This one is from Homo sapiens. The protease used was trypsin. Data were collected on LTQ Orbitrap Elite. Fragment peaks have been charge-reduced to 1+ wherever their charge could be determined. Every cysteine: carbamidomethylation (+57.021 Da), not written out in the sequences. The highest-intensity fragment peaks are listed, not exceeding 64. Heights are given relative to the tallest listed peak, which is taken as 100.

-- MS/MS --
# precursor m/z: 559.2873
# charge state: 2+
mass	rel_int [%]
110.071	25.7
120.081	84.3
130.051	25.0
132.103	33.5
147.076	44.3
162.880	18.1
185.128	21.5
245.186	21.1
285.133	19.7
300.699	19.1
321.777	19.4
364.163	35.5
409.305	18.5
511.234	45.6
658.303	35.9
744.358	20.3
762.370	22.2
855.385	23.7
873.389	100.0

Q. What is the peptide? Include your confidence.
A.
1. HFPEFSQIL (confident)

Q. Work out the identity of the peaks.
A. imm(H) 110.07, imm(F) 120.08, y1 132.10, y2 245.19, b2 285.13, b6-18(2+) 364.16, b4 511.23, b5 658.30, b7-18 855.39, b7 873.39

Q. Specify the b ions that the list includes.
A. b2, b4, b5 and b7.